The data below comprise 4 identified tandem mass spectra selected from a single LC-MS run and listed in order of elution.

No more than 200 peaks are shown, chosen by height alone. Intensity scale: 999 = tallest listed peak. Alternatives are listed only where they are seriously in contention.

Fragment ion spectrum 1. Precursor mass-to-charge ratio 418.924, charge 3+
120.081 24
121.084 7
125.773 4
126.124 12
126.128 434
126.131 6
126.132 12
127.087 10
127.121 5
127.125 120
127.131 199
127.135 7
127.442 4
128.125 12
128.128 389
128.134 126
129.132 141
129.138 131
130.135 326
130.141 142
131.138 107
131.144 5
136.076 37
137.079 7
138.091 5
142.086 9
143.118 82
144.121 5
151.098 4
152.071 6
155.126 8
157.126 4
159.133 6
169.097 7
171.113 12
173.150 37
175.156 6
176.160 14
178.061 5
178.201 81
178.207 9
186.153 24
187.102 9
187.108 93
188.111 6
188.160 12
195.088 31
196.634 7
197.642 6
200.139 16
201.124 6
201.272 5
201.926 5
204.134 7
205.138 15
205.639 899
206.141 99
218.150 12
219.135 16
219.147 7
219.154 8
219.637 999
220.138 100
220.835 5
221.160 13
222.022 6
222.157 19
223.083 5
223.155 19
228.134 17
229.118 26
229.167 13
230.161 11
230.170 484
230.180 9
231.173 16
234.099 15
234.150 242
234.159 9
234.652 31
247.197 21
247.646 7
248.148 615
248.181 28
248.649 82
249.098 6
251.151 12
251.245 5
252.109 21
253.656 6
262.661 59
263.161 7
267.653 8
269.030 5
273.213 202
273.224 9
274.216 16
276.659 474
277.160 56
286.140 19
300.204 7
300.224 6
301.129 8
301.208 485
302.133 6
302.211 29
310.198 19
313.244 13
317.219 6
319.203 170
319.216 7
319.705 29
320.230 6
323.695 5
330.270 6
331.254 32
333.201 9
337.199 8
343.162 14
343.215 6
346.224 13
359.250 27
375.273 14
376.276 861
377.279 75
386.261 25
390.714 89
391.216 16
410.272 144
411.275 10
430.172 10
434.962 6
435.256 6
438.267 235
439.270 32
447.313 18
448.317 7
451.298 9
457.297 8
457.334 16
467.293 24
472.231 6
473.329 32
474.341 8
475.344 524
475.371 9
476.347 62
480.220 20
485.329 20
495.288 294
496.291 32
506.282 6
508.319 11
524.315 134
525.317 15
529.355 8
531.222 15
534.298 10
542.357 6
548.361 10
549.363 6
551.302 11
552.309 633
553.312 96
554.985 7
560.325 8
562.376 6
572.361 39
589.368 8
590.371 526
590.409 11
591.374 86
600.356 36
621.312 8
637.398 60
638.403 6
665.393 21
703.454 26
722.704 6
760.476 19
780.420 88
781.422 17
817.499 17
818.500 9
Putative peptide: (+229.16)-AHGGIDVK(+229.16)
Certainty: 99%
Peak assignments: y1 = 376.276; y2 = 475.344; y3 = 590.371; y4 = 703.454; y5 = 760.476; y6 = 817.499; b1 = 301.208; b2 = 438.267; b2^2+ = 219.637; b3 = 495.288; b3^2+ = 248.148; b4 = 552.309; b4^2+ = 276.659; b5 = 665.393; b5^2+ = 333.201; b6 = 780.420; b6^2+ = 390.714; y1-17 = 359.250; y2-18 = 457.334; y3-18 = 572.361; b4-18 = 534.298; b4-18^2+ = 267.653; a1 = 273.213; a2 = 410.272; a3 = 467.293; a4 = 524.315; a5 = 637.398; int(GI-28) = 143.118; int(GI) = 171.113; int(HG) = 195.088; int(ID-28) = 201.124; int(GGI) = 228.134; int(ID) = 229.118; int(HGG) = 252.109; int(GID) = 286.140; int(GGID) = 343.162; whole tag = 230.170; reporter ion = 126.124; reporter ion = 126.128; reporter ion = 126.131; reporter ion = 126.132; reporter ion = 127.121; reporter ion = 127.125; reporter ion = 127.131; reporter ion = 127.135; reporter ion = 128.125; reporter ion = 128.128; reporter ion = 128.134; reporter ion = 129.132; reporter ion = 129.138; reporter ion = 130.135; reporter ion = 130.141; reporter ion = 131.138; reporter ion = 131.144; int(GI-28) isotope = 144.121; b2^2+ isotope = 220.138; whole tag isotope = 231.173; b3^2+ isotope = 248.649; a1 isotope = 274.216; b4^2+ isotope = 277.160; b1 isotope = 302.211; y1 isotope = 377.279; b6^2+ isotope = 391.216; a2 isotope = 411.275; b2 isotope = 439.270; y2 isotope = 476.347; b3 isotope = 496.291; a4 isotope = 525.317; b4 isotope = 553.312; y3 isotope = 591.374; a5 isotope = 638.403; b6 isotope = 781.422; y6 isotope = 818.500

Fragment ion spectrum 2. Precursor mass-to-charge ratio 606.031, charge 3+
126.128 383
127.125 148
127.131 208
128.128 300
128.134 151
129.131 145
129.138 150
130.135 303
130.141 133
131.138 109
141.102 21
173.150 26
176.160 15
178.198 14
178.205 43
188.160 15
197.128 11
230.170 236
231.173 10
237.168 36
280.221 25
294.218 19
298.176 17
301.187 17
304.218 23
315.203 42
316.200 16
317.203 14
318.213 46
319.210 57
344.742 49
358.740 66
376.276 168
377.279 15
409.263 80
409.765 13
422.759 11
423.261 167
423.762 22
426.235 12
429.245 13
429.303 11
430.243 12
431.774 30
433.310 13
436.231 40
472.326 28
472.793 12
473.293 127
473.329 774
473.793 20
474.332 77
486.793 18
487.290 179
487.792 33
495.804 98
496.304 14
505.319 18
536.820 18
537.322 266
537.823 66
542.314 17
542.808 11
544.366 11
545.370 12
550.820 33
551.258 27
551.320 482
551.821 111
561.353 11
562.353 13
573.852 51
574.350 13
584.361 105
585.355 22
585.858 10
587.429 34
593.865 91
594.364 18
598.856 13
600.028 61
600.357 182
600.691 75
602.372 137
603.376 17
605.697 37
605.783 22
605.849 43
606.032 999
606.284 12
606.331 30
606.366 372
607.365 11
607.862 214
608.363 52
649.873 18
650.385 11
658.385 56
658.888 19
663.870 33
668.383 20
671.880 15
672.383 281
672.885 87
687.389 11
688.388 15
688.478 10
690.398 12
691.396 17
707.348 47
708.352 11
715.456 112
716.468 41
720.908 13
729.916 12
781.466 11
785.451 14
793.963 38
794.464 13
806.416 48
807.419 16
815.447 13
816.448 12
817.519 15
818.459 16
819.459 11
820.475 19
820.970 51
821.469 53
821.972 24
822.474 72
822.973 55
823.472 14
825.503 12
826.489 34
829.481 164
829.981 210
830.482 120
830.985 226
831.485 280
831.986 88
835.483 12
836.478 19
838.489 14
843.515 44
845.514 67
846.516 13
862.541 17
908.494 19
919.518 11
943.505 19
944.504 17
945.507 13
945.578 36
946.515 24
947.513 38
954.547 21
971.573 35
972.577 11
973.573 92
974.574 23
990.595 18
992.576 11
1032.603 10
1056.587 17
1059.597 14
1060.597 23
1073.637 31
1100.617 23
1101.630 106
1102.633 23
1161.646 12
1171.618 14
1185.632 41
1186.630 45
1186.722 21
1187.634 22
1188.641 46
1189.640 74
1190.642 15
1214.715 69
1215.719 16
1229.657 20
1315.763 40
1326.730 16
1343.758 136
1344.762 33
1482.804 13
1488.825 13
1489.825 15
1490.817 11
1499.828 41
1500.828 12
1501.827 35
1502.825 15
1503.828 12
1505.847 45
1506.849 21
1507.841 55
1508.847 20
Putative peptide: (+229.16)-K(+229.16)EEQQLEPK(+229.16)
Certainty: 99%
Peak assignments: y1 = 376.276; y2 = 473.329; y2^2+ = 237.168; y3 = 602.372; y4 = 715.456; y5 = 843.515; y6 = 971.573; y7 = 1100.617; y8 = 1229.657; b1 = 587.429; b1^2+ = 294.218; b2^2+ = 358.740; b3 = 845.514; b3^2+ = 423.261; b4 = 973.573; b4^2+ = 487.290; b5 = 1101.630; b5^2+ = 551.320; b6 = 1214.715; b6^2+ = 607.862; b7 = 1343.758; b7^2+ = 672.383; b8^2+ = 720.908; y3-18 = 584.361; y5-18 = 825.503; y5-17 = 826.489; y6-17 = 954.547; b5-18^2+ = 542.314; b5-17^2+ = 542.808; b6-18^2+ = 598.856; b7-17 = 1326.730; b7-17^2+ = 663.870; a2 = 688.478; a3 = 817.519; a4 = 945.578; a5 = 1073.637; a6 = 1186.722; a7 = 1315.763; prec-18^3+ = 600.028; prec-17^3+ = 600.357; prec^3+ = 606.032; whole tag = 230.170; reporter ion = 126.128; reporter ion = 127.125; reporter ion = 127.131; reporter ion = 128.128; reporter ion = 128.134; reporter ion = 129.131; reporter ion = 129.138; reporter ion = 130.135; reporter ion = 130.141; reporter ion = 131.138; whole tag isotope = 231.173; y1 isotope = 377.279; b3^2+ isotope = 423.762; y2 isotope = 474.332; b4^2+ isotope = 487.792; b5^2+ isotope = 551.821; prec-17^3+ isotope = 600.691; y3 isotope = 603.376; prec^3+ isotope = 606.366; b6^2+ isotope = 608.363; b7^2+ isotope = 672.885; b3 isotope = 846.516; y6 isotope = 972.577; b4 isotope = 974.574; b5 isotope = 1102.633; b6 isotope = 1215.719; b7 isotope = 1344.762

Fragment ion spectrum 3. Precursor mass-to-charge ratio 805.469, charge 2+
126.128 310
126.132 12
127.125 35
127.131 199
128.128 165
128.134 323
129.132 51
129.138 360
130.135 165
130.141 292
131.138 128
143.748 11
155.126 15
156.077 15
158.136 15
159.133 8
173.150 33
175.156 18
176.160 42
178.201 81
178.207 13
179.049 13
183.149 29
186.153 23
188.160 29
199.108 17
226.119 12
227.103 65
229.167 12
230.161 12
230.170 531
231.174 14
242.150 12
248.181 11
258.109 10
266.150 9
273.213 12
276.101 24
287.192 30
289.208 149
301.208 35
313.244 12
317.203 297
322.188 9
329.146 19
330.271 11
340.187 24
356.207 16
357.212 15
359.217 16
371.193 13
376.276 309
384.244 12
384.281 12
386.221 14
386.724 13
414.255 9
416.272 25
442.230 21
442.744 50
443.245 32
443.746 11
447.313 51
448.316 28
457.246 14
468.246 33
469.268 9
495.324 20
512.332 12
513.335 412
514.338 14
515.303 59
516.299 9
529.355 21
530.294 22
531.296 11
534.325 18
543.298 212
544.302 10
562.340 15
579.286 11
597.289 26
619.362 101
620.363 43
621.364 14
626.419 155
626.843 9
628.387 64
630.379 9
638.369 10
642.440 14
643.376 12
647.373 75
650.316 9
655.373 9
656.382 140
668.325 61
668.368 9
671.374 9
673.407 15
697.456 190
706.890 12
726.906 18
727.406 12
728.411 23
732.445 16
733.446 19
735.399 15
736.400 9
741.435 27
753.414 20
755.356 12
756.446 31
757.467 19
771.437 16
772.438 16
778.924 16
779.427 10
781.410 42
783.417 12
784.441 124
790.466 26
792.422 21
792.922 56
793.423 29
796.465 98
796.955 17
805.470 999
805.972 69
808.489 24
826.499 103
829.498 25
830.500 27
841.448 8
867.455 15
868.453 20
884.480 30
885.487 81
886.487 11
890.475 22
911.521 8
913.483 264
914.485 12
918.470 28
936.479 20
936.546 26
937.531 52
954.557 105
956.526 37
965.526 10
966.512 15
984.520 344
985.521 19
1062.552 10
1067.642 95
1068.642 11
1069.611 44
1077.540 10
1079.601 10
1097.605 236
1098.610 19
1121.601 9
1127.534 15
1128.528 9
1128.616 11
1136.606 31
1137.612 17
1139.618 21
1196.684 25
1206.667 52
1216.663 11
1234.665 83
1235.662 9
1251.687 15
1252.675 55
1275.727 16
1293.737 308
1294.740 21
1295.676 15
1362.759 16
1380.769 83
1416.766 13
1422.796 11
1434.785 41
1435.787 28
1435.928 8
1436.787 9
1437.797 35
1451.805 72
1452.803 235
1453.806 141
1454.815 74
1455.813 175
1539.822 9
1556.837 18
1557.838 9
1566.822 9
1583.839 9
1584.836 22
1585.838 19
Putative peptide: (+229.16)-SPEIQEALHK(+229.16)
Certainty: 99%
Peak assignments: y1 = 376.276; y2 = 513.335; y3 = 626.419; y4 = 697.456; y5 = 826.499; y6 = 954.557; y7 = 1067.642; y7^2+ = 534.325; y8 = 1196.684; y9 = 1293.737; y9^2+ = 647.373; b1 = 317.203; b2 = 414.255; b3 = 543.298; b4 = 656.382; b5 = 784.441; b6 = 913.483; b7 = 984.520; b8 = 1097.605; b9 = 1234.665; y2-18 = 495.324; y5-18 = 808.489; y6-18 = 936.546; y6-17 = 937.531; y6-17^2+ = 469.268; y9-18 = 1275.727; b4-18 = 638.369; b7-18 = 966.512; b8-18 = 1079.601; b9-18 = 1216.663; a1 = 289.208; a3 = 515.303; a4 = 628.387; a5 = 756.446; a6 = 885.487; a7 = 956.526; a8 = 1069.611; a9 = 1206.667; prec-18^2+ = 796.465; prec-17^2+ = 796.955; prec^2+ = 805.470; int(PE-28) = 199.108; int(PE) = 227.103; int(IQ) = 242.150; int(QE) = 258.109; int(ALH) = 322.188; int(QEA) = 329.146; int(PEI) = 340.187; int(EIQ) = 371.193; int(IQEA) = 442.230; int(PEIQ) = 468.246; int(PEIQE) = 597.289; int(PEIQEA) = 668.325; whole tag = 230.170; reporter ion = 126.128; reporter ion = 126.132; reporter ion = 127.125; reporter ion = 127.131; reporter ion = 128.128; reporter ion = 128.134; reporter ion = 129.132; reporter ion = 129.138; reporter ion = 130.135; reporter ion = 130.141; reporter ion = 131.138; whole tag isotope = 231.174; y2 isotope = 514.338; b3 isotope = 544.302; prec^2+ isotope = 805.972; a6 isotope = 886.487; b6 isotope = 914.485; b7 isotope = 985.521; y7 isotope = 1068.642; b8 isotope = 1098.610; b9 isotope = 1235.662; y9 isotope = 1294.740

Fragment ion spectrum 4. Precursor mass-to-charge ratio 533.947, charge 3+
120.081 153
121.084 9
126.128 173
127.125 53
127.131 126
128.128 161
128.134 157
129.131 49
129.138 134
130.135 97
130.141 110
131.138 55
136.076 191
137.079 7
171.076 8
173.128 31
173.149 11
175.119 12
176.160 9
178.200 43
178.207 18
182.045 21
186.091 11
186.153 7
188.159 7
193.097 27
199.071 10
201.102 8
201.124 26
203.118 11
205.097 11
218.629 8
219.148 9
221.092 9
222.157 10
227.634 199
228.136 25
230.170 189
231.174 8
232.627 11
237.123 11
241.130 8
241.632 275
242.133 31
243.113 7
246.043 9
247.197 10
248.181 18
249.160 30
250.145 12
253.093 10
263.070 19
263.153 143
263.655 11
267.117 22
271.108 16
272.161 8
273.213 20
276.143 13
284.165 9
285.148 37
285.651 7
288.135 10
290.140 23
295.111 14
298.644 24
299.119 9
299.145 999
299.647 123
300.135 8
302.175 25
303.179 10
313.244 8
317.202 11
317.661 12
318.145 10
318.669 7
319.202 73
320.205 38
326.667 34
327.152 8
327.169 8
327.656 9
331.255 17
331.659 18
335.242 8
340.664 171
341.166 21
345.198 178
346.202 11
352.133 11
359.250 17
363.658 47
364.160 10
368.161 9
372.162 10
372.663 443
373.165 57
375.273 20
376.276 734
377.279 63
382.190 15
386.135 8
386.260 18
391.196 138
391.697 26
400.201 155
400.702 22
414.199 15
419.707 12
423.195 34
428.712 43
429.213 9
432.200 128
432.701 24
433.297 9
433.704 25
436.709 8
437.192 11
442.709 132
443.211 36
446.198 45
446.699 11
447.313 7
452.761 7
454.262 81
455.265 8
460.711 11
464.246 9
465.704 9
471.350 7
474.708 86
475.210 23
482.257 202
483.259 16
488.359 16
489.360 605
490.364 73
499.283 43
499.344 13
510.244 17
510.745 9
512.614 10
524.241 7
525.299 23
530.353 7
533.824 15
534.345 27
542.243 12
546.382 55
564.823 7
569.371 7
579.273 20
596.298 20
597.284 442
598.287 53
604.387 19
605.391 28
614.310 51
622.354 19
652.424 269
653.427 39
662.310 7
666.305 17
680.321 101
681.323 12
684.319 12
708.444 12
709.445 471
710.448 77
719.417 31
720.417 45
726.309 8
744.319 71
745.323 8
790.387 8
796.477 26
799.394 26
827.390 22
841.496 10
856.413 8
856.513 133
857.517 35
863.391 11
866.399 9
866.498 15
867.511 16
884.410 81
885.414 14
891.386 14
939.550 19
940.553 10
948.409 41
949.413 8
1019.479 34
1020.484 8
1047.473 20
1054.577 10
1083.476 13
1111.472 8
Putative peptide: (+229.16)-DHDM(+15.99)FGYIK(+229.16)
Certainty: 99%
Peak assignments: y1 = 376.276; y2 = 489.360; y3 = 652.424; y4 = 709.445; y5 = 856.513; b1 = 345.198; b2 = 482.257; b2^2+ = 241.632; b3 = 597.284; b3^2+ = 299.145; b4 = 744.319; b4^2+ = 372.663; b5 = 891.386; b5^2+ = 446.198; b6 = 948.409; b6^2+ = 474.708; b7 = 1111.472; y1-17 = 359.250; y2-18 = 471.350; y6-64 = 939.550; y7-64 = 1054.577; b2-18 = 464.246; b2-18^2+ = 232.627; b3-18 = 579.273; b3-18^2+ = 290.140; b4-64 = 680.321; b4-18 = 726.309; b4-18^2+ = 363.658; b5-64 = 827.390; b5-18^2+ = 437.192; b6-64 = 884.410; b6-18^2+ = 465.704; b7-64 = 1047.473; a1 = 317.202; a2 = 454.262; a5 = 863.391; a7 = 1083.476; prec-64^3+ = 512.614; int(GY-28) = 193.097; int(FG) = 205.097; int(GY) = 221.092; int(HD) = 253.093; int(DM(+15.99)) = 263.070; int(M(+15.99)F-28) = 267.117; int(M(+15.99)F) = 295.111; int(M(+15.99)FG) = 352.133; int(FGY) = 368.161; imm. F = 120.081; imm. Y = 136.076; whole tag = 230.170; reporter ion = 126.128; reporter ion = 127.125; reporter ion = 127.131; reporter ion = 128.128; reporter ion = 128.134; reporter ion = 129.131; reporter ion = 129.138; reporter ion = 130.135; reporter ion = 130.141; reporter ion = 131.138; imm. F isotope = 121.084; imm. Y isotope = 137.079; whole tag isotope = 231.174; b2^2+ isotope = 242.133; b3^2+ isotope = 299.647; b1 isotope = 346.202; b4-18^2+ isotope = 364.160; b4^2+ isotope = 373.165; y1 isotope = 377.279; b5^2+ isotope = 446.699; a2 isotope = 455.265; b6^2+ isotope = 475.210; b2 isotope = 483.259; y2 isotope = 490.364; b3 isotope = 598.287; y3 isotope = 653.427; b4-64 isotope = 681.323; y4 isotope = 710.448; b4 isotope = 745.323; y5 isotope = 857.517; b6-64 isotope = 885.414; y6-64 isotope = 940.553; b6 isotope = 949.413

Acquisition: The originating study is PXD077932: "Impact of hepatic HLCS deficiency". The biological material was derived from Mus musculus. Liver lysed in 8 M urea/TEAB, digested with LysC and trypsin, TMT 10-plex labelled, basic pH reverse-phase fractionation into 24 fractions, each run 2 h on Easy nLC 1200 with Orbitrap Fusion Lumos, HCD MS2. Peptides were generated by digestion with trypsin. Fragment spectra were generated by HCD and measured on Orbitrap Fusion Lumos.